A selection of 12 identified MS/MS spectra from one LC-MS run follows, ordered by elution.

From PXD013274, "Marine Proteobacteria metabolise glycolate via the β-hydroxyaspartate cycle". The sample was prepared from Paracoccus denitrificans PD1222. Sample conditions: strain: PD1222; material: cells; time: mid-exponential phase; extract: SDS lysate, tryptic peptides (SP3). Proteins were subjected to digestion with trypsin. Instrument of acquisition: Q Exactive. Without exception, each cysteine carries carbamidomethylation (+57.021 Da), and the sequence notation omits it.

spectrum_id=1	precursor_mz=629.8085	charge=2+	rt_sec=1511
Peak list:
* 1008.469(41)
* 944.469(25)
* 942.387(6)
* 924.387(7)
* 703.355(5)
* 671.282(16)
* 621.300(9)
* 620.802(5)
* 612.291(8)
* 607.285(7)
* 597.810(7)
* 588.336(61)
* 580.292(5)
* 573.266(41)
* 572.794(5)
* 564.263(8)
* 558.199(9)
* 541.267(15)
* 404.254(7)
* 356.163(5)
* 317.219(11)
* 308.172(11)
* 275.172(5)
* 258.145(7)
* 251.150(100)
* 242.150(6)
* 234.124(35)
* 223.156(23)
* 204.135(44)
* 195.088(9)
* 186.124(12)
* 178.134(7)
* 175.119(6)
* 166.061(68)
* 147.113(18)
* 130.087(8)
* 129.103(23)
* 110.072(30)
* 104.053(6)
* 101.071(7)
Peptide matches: {"IHGTM[Oxidation]DPSSIGK": "99%"}
Peak identities: imm M 104.053; imm H 110.072; y1-H2O 129.103; y1-NH3 130.087; y1 147.113; y2-H2O 186.124; int. HG 195.088; y2 204.135; a2 223.156; b2 251.150; int. SIG 258.145; b3 308.172; y3 317.219; y4 404.254; y11-CH4SO++ 541.267; y11-H2O++ 564.263; y11++ 573.266; y6 588.336; prec-CH4SO++ 597.810; b6-CH4SO 607.285; prec-H2O++ 620.802; prec-NH3++ 621.300; b6 671.282; b9-H2O 924.387; y10-CH4SO 944.469; y10 1008.469

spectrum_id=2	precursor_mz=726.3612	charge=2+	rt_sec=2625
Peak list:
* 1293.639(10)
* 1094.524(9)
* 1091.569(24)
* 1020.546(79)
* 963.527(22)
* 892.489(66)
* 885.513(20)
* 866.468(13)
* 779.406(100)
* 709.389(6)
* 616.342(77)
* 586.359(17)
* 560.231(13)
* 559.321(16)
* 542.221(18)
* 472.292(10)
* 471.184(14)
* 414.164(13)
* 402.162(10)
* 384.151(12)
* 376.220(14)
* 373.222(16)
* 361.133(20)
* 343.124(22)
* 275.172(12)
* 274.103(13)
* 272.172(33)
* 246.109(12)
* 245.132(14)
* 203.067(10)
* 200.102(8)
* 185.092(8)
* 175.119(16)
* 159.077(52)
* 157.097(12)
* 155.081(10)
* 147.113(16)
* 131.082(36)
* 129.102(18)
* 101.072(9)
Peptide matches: {"SASDAGALYGSVTPR": "99%"}
Peak identities: a2 131.082; b2 159.077; y1 175.119; int. AGA 200.102; int. SD 203.067; b3 246.109; y2 272.172; int. ASD 274.103; b4-H2O 343.124; b4 361.133; y3 373.222; b5-H2O 414.164; b6-H2O 471.184; y4 472.292; b7-H2O 542.221; y5 559.321; b7 560.231; y6 616.342; y7 779.406; y8 892.489; y9 963.527; y10 1020.546; y13 1293.639

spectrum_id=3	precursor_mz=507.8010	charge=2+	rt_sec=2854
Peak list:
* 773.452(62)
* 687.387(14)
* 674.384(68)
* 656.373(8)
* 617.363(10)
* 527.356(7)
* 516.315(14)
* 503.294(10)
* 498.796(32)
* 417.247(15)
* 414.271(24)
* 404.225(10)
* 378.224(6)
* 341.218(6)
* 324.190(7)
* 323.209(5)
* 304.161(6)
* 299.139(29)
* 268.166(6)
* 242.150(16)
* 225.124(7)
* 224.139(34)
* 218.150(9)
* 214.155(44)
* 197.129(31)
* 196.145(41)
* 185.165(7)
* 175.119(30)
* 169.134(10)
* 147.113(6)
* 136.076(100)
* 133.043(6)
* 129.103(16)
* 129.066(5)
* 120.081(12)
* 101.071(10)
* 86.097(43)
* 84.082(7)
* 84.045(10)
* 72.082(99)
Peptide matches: {"QLVGTVLER": "99%"}
Peak identities: imm V 72.082; imm E-H2O 84.045; imm L/I 86.097; a1 101.071; y1 175.119; a2 214.155; b2-H2O 224.139; b2-NH3 225.124; b2 242.150; y2 304.161; b3-H2O 323.209; b3-NH3 324.190; b3 341.218; y7-H2O++ 378.224; y3 417.247; prec-H2O++ 498.796; y4 516.315; y5 617.363; y6-H2O 656.373; y6 674.384; y7 773.452

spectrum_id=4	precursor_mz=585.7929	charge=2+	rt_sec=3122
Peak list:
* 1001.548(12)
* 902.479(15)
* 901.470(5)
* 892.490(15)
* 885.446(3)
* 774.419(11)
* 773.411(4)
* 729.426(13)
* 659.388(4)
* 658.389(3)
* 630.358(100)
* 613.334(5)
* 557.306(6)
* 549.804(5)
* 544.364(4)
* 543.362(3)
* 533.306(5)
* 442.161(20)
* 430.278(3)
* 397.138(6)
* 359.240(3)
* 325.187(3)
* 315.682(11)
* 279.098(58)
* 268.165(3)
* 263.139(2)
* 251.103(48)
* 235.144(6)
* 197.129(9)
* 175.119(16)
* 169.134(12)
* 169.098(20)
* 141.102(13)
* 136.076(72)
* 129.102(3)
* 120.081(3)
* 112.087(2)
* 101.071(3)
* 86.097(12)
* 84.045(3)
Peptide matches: {"DYYVPGSLTR": "99%"}
Peak identities: imm L/I 86.097; imm R-NH3 112.087; imm Y 136.076; int. VP-CO 169.134; y1 175.119; int. VP 197.129; int. YV-CO 235.144; a2 251.103; int. YV 263.139; b2 279.098; y6++ 315.682; b3 442.161; y5 533.306; y6-NH3 613.334; y6 630.358; y7 729.426; y8 892.490

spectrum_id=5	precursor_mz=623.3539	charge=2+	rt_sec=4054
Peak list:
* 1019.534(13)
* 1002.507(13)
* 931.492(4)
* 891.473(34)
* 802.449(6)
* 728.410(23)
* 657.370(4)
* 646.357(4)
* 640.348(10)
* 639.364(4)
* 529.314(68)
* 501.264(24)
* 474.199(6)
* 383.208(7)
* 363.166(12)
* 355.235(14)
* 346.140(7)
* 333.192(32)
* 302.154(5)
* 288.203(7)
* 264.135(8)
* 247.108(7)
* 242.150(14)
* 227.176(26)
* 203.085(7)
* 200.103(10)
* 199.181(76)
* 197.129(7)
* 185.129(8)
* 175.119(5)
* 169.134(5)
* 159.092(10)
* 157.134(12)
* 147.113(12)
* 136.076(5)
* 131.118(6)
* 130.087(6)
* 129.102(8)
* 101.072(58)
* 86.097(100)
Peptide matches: {"LLQYAQPVWK": "99%"}
Peak identities: imm L/I 86.097; imm Q 101.072; y1-H2O 129.102; y1-NH3 130.087; imm Y 136.076; y1 147.113; imm W 159.092; int. PV-CO 169.134; int. PV 197.129; a2 199.181; int. AQ 200.103; b2 227.176; int. LQ 242.150; y2 333.192; b3 355.235; int. QYA 363.166; int. PVW 383.208; y4 529.314; y5-NH3 640.348; y5 657.370; y6 728.410; y7 891.473; y8-NH3 1002.507; y8 1019.534

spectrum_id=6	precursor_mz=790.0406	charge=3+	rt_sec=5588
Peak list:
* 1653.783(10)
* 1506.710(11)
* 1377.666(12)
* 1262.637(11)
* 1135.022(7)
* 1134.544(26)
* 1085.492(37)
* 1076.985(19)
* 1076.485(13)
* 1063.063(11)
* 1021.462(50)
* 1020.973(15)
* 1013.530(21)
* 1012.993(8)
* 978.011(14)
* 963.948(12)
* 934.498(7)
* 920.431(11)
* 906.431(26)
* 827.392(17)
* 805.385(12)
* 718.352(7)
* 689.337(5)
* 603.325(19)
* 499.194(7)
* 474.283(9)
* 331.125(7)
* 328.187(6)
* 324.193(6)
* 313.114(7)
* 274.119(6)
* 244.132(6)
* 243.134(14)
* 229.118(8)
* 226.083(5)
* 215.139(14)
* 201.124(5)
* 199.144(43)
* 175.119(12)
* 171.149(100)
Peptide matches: {"VVENSWFEDKLDTSDEWIR": "99%"}
Peak identities: a2 171.149; y1 175.119; b2 199.144; int. VE-CO 201.124; int. VE 229.118; int. SW 274.119; int. ENS-H2O 313.114; b3 328.187; int. ENS 331.125; y3 474.283; y4 603.325; y11++ 689.337; y5 718.352; y6 805.385; y13++ 827.392; y7 906.431; y14++ 920.431; y15++ 963.948; y16++ 1020.973; y8 1021.462; y17-H2O++ 1076.485; y17-NH3++ 1076.985; y17++ 1085.492; y9 1134.544; y18++ 1135.022; y10 1262.637; y11 1377.666; y12 1506.710; y13 1653.783

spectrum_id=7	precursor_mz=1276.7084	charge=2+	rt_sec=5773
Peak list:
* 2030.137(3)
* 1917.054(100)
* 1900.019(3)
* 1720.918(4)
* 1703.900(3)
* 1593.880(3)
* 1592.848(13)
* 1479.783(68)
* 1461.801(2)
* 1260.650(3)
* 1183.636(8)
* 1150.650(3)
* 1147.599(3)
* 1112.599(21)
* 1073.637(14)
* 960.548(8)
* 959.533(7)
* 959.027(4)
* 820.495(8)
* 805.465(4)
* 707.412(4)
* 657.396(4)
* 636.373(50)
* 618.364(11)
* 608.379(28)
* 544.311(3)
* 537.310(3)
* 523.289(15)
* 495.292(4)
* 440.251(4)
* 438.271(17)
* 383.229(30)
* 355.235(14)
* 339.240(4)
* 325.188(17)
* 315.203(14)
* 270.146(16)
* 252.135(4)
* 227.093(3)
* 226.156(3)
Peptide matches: {"GPVPTAIPVQLPAQAPTAADIAGTPAK": "90%"}
Peak identities: a3 226.156; int. PTA-H2O 252.135; int. PTA 270.146; y3 315.203; int. PVQ 325.188; int. PTAI 383.229; int. IPVQ 438.271; a6 495.292; b6 523.289; y6 544.311; a7 608.379; b7-H2O 618.364; b7 636.373; y7 657.396; y20++ 959.027; y20++ iso1 959.533; b10 960.548; b11 1073.637; y12 1112.599; y13 1183.636; y16 1479.783; y17 1592.848; y18-NH3 1703.900; y18 1720.918; y20-NH3 1900.019; y20 1917.054; y21 2030.137

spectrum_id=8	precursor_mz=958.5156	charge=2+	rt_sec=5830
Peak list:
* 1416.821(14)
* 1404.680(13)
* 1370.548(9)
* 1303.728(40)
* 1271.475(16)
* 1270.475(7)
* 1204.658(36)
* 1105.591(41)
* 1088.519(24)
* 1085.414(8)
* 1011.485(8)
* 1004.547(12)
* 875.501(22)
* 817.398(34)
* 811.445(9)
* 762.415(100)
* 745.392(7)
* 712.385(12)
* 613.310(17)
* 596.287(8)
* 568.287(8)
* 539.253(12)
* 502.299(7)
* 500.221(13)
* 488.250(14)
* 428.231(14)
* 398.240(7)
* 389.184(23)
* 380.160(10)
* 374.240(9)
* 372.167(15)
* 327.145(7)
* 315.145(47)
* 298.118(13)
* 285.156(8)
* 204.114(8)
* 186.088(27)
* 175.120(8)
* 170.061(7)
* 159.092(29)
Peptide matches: {"GQWQIVVTEIPYQVQK": "99%"}
Peak identities: imm W 159.092; b2 186.088; int. QW 315.145; b3 372.167; y3 374.240; int. PYQ 389.184; int. WQI 428.231; int. PYQV 488.250; b4 500.221; y4 502.299; b5-NH3 596.287; b5 613.310; b6 712.385; y6-NH3 745.392; y6 762.415; b7 811.445; y7 875.501; y8 1004.547; y9 1105.591; y10 1204.658; y11 1303.728; y12 1416.821

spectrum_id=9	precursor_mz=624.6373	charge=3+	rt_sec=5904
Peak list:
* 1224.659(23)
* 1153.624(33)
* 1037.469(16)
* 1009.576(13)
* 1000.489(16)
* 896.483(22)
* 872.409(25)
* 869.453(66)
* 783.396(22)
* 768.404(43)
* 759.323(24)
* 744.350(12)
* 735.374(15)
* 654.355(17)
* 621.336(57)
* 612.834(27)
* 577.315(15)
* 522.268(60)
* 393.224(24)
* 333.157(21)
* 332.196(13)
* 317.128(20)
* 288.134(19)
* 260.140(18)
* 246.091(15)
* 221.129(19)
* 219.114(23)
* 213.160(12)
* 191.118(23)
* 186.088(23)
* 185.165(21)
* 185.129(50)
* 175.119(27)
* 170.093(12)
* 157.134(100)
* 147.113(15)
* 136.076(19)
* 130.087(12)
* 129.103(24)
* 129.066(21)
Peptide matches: {"GASDDKGQLMTFVEAFR": "99%"}
Peak identities: b2 129.066; y1 175.119; y3 393.224; y4 522.268; y5 621.336; b8 759.323; y6 768.404; y7 869.453; b9 872.409; y8 1000.489
Probable co-eluting peptide: ALFANMAGSLIEHEQIK, charge 3, m/z 624.66; its peaks: y1 147.113; b2 185.129; b3 332.196; y5 654.355; y6 783.396; y7 896.483; y10 1153.624; y11 1224.659

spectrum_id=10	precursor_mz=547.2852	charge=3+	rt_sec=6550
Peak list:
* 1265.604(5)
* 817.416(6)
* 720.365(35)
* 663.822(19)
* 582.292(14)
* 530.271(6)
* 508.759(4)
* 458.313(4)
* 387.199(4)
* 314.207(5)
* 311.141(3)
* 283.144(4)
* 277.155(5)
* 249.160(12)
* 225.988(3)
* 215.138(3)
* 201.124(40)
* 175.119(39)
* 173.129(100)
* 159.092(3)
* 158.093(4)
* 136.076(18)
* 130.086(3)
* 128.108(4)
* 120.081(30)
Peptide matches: {"SLLYFWTWRPDR": "99%"}
Peak identities: imm F 120.081; imm Y 136.076; y1-NH3 158.093; imm W 159.092; a2 173.129; y1 175.119; b2 201.124; int. LY-CO 249.160; int. LY 277.155; int. YF-CO 283.144; int. YF 311.141; b3 314.207; y3 387.199; y7++ 508.759; y8++ 582.292; y9++ 663.822; y10++ 720.365

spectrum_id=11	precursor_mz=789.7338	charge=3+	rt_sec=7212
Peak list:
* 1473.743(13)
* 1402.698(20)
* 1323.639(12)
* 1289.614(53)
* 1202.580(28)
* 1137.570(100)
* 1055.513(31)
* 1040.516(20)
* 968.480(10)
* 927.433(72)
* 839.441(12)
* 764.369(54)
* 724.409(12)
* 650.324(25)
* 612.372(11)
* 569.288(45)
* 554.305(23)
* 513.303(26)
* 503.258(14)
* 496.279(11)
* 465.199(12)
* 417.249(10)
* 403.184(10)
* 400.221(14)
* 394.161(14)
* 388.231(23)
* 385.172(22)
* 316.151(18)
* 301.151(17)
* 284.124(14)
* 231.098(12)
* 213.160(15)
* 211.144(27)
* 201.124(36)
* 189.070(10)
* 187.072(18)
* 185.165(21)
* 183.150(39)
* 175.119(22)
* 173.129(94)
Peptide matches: {"LVSNVVLMGMGEPLYNFDNVR": "99%"}
Peak identities: y1 175.119; int. PL-CO 183.150; a2 185.165; int. GE 187.072; int. MG 189.070; int. PL 211.144; b2 213.160; int. GEP 284.124; int. VSN 301.151; y3 388.231; int. VSNV 400.221; b5-NH3 496.279; y4 503.258; b5 513.303; y9++ 569.288; b6 612.372; y5 650.324; y6 764.369; y7 927.433; y17-H2O++ 968.480; y8 1040.516; y9 1137.570; y11 1323.639

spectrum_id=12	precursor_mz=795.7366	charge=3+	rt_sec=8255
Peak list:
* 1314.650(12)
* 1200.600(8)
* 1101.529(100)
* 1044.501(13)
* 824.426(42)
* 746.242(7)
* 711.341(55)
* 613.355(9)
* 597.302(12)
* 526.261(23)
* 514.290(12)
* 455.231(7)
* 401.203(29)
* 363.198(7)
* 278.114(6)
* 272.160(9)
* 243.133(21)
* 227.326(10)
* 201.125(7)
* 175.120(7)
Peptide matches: {"SALEIVESIENVGGYINAYTSR": "99%"}
Peak identities: y1 175.120; int. SI 201.125; int. LE 243.133; b3 272.160; int. GGY 278.114; y3 363.198; b4 401.203; b5 514.290; y4 526.261; y5 597.302; b6 613.355; y6 711.341; y7 824.426; y9 1044.501; y10 1101.529; y11 1200.600; y12 1314.650